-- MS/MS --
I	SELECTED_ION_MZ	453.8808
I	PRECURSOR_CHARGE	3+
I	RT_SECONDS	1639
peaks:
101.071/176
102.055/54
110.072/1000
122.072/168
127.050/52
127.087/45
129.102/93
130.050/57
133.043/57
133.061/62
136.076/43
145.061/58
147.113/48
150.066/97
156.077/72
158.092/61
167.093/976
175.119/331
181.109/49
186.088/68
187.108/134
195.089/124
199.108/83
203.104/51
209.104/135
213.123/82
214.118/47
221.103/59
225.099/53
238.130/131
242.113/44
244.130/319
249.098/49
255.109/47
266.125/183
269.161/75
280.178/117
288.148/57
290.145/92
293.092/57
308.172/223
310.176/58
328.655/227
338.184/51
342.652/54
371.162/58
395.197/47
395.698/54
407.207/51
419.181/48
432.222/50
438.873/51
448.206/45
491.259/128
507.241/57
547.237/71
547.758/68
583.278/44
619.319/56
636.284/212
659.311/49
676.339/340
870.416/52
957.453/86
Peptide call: [Carbamidomethyl]-HAHSGHGQSTQR - tentative, 60%; H[Carbamidomethyl]AHSGHGQSTQR - speculative, 25%
From protein: Filaggrin-2 (FLG2, Q5D862)
Location: 2082-2093
Protein's organism: Homo sapiens
Measured neutral mass: 1358.621 Da
Assigned peaks for the leading candidate: y1 175.119, y4 491.259, y5 619.319, y6 676.339, y7++ 407.207, y8 870.416, y9 957.453, y10++ 547.758, y11++ 583.278, b1 195.089, b2 266.125, b5 547.237, b6++ 342.652, b7++ 371.162, y1-NH3 158.092, y6-NH3 659.311, a1 167.093, a2 238.130, precursor-NH3+++ 448.206, internal SG-H2O 127.050, internal SG 145.061, internal AH-CO 181.109, internal GQ 186.088, internal AH 209.104, internal HS 225.099, internal HSGH 419.181, imm Q 101.071, imm H 110.072

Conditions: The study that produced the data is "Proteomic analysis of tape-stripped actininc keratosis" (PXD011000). Biological source: Homo sapiens. Sample conditions: material: skin stratum corneum (tape strip); clinical group: actinic keratosis lesion. Proteolysis was carried out with trypsin. Spectra from Q Exactive, fragmentation method HCD.